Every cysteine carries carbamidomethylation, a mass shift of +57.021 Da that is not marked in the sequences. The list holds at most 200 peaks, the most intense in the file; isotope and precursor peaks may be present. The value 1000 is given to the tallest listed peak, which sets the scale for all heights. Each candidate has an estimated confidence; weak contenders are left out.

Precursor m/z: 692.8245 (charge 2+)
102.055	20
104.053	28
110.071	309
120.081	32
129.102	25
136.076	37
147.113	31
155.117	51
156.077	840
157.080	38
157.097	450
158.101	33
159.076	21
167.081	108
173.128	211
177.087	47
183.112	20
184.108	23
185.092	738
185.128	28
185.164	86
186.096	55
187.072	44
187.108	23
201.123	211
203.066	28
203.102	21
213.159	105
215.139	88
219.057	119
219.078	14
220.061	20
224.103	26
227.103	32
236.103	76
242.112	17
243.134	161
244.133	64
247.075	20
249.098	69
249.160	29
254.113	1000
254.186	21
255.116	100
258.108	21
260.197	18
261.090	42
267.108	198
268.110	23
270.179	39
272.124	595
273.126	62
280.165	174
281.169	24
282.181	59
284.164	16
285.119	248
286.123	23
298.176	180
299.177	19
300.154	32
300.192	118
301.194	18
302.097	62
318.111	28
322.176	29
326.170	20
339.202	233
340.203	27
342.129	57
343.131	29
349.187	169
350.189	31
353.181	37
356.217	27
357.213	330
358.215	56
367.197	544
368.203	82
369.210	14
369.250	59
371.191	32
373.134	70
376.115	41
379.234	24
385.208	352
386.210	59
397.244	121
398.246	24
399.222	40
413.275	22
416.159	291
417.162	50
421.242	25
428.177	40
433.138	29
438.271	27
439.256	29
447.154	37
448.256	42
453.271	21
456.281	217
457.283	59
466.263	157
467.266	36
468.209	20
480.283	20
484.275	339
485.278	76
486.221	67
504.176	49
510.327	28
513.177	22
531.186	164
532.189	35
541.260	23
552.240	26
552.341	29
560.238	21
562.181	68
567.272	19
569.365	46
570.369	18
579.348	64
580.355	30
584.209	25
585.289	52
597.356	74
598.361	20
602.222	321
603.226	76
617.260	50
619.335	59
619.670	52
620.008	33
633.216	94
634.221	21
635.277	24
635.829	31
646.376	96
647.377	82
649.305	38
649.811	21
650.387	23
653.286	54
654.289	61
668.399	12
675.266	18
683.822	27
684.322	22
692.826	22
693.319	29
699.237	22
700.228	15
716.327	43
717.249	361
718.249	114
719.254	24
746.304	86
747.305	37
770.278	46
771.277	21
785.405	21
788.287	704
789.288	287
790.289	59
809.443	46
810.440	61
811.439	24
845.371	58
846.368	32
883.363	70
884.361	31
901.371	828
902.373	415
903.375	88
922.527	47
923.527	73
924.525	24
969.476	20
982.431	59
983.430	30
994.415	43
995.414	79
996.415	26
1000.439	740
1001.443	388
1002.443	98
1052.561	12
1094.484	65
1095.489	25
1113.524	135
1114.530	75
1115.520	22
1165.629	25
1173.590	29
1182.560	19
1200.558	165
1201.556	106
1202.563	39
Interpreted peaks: 156.08 = y1 +H; 285.12 = y2 +E; 416.16 = y3 +M; 531.19 = y4 +D; 602.22 = y5 +A; 717.25 = y6 +D; 788.29 = y7 +A; 901.37 = y8 +L; 1000.44 = y9 +V; 1113.52 = y10 +I; 1200.56 = y11 +S; 649.31 = y12++ +P; 185.09 = b2 +SP; 272.12 = b3 +S; 385.21 = b4 +I; 484.28 = b5 +V; 597.36 = b6 +L; 668.40 = b7 +A; 267.11 = y2-H2O; 513.18 = y4-H2O; 584.21 = y5-H2O; 699.24 = y6-H2O; 770.28 = y7-H2O; 883.36 = y8-H2O; 982.43 = y9-H2O; 167.08 = b2-H2O; 254.11 = b3-H2O; 367.20 = b4-H2O; 466.26 = b5-H2O; 579.35 = b6-H2O; 650.39 = b7-H2O; 157.10 = a2; 357.21 = a4; 456.28 = a5; 569.37 = a6; 683.82 = precursor-H2O++; 692.83 = precursor++; 159.08 = internal AD-CO; 173.13 = internal SI-CO; 183.11 = internal SI-H2O; 185.13 = internal LA; 185.16 = internal IV-CO; 187.07 = internal AD; 201.12 = internal SI; 213.16 = internal IV; 219.08 = internal DM-CO; 247.08 = internal DM; 258.11 = internal ADA; 261.09 = internal ME; 280.17 = internal PSI-H2O; 282.18 = internal SIV-H2O; 298.18 = internal PSI; 300.15 = internal LAD; 300.19 = internal SIV; 302.10 = internal DAD; 318.11 = internal ADM; 371.19 = internal LADA; 373.13 = internal ADAD; 376.12 = internal DME; 397.24 = internal PSIV; 399.22 = internal VLAD; 413.28 = internal SIVL; 433.14 = internal DADM; 447.15 = internal ADME; 510.33 = internal PSIVL; 102.06 = immonium E; 104.05 = immonium M; 110.07 = immonium H; 157.08 = y1 iso1; 158.10 = a2 iso1; 186.10 = b2 iso1; 255.12 = b3-H2O iso1; 268.11 = y2-H2O iso1; 273.13 = b3 iso1; 281.17 = internal PSI-H2O iso1; 286.12 = y2 iso1; 299.18 = internal PSI iso1; 301.19 = internal SIV iso1; 358.22 = a4 iso1; 368.20 = b4-H2O iso1; 369.21 = b4-H2O iso2; 386.21 = b4 iso1; 398.25 = internal PSIV iso1; 417.16 = y3 iso1; 457.28 = a5 iso1; 467.27 = b5-H2O iso1; 485.28 = b5 iso1; 532.19 = y4 iso1; 570.37 = a6 iso1; 580.36 = b6-H2O iso1; 598.36 = b6 iso1; 603.23 = y5 iso1; 649.81 = y12++ iso1; 684.32 = precursor-H2O++ iso1; 718.25 = y6 iso1; 719.25 = y6 iso2; 771.28 = y7-H2O iso1; 789.29 = y7 iso1; 790.29 = y7 iso2; 884.36 = y8-H2O iso1; 902.37 = y8 iso1; 903.38 = y8 iso2; 983.43 = y9-H2O iso1; 1001.44 = y9 iso1; 1002.44 = y9 iso2; 1114.53 = y10 iso1; 1201.56 = y11 iso1; 1202.56 = y11 iso2
Proposed sequence: SPSIVLADADMEH (confident)
Formula: C58H93N15O22S
Intensity explained: 79%
Taxon: Homo sapiens
Precursor neutral mass: 1383.634 Da

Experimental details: organism=Homo sapiens. Sample details: method: Q Exactive, LC-MS/MS. Peptides were fragmented with HCD.